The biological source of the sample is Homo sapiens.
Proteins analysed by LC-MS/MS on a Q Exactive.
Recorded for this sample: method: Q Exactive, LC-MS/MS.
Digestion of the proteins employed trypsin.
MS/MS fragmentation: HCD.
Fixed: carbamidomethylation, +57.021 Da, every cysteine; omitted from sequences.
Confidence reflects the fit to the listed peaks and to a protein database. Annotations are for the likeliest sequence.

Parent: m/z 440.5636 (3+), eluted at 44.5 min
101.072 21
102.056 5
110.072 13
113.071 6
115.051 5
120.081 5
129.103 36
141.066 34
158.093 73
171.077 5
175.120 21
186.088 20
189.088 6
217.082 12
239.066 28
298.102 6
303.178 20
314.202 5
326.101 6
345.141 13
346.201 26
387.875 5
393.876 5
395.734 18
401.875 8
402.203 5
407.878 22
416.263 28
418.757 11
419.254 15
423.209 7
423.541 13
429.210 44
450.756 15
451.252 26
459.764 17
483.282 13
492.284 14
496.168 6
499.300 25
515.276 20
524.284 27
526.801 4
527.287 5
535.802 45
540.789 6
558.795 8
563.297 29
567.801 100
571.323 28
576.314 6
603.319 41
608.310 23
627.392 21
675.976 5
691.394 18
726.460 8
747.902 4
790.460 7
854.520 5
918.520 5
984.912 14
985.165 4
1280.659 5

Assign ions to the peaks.
y1 +R	175.120
y2 +Q	303.178
y3 +L	416.263
y4 +M[+15.9949]	563.297
y5 +K	691.394
y5++	346.201
y6 +V	790.460
y6++	395.734
y7 +Q	918.520
y7++	459.764
y8++ +E	524.284
y9++ +S	567.801
y10++ +A	603.319
b2 +NA	186.088
y4-CH4SO	499.300
y5-CH4SO	627.392
y5-CH4SO++	314.202
y6-CH4SO	726.460
y7-CH4SO	854.520
y7-NH3++	451.252
y8-CH4SO++	492.284
y8-H2O++	515.276
y9-CH4SO++	535.802
y9-H2O++	558.795
y10-CH4SO++	571.323
a2	158.093
SE-CO internal	189.088
SE internal	217.082
SEQ internal	345.141
imm Q	101.072
imm E	102.056

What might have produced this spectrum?
  NASEQVKM[+15.9949]LQR 0.99